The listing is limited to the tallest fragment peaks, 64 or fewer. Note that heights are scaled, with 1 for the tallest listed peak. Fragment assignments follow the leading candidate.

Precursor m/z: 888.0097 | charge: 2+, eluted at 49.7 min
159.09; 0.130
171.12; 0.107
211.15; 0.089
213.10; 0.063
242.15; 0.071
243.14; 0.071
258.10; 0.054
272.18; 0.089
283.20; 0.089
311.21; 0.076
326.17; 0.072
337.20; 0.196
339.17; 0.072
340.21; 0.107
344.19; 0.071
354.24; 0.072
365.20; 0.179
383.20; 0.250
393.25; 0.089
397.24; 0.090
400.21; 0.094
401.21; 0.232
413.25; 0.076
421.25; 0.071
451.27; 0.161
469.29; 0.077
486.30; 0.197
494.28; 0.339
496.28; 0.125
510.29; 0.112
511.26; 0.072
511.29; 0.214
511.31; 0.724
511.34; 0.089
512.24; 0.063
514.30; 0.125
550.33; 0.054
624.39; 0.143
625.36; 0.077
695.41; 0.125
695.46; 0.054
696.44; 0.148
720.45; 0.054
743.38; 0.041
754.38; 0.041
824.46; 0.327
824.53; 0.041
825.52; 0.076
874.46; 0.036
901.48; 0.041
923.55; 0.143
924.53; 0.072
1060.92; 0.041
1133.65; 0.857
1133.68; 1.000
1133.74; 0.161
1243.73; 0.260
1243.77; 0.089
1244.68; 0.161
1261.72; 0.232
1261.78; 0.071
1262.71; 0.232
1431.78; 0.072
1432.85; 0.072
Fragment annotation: 511.31 = y(5), 624.39 = y(6) +L, 695.41 = y(7) +A, 824.46 = y(8) +E, 923.55 = y(9) +V, 1133.68 = y(11) +PL, 1261.72 = y(12) +Q, 1431.78 = y(14) +GI, 243.14 = b(2) +EL, 344.19 = b(3) +T, 401.21 = b(4) +G, 514.30 = b(5) +I, 397.24 = y(4)-17, 494.28 = y(5)-17, 510.29 = y(10)-17^2, 1243.73 = y(12)-18, 1244.68 = y(12)-17, 326.17 = b(3)-18, 383.20 = b(4)-18, 496.28 = b(5)-18, 1133.65 = b(11)-18, 486.30 = a(5), 171.12 = internal GI, 211.15 = internal PL, 242.15 = internal IQ, 1262.71 = y(12) isotope
Proposed peptides:
1. ELTGIQPLVEALPPAAR (0.99)
PTMs: none; Calculated mass: 1773.9989 Da; Error: +3.4 ppm; Cleavages seen: 10 of 16; Neutral mass: 1774.005 Da; Order taken from the database: E1-L2, P7-L8, P13-R17

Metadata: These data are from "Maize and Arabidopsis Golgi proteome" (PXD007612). The study's record names Arabidopsis thaliana and Zea mays. Digestion protease: trypsin. Acquisition instrument: TripleTOF 5600.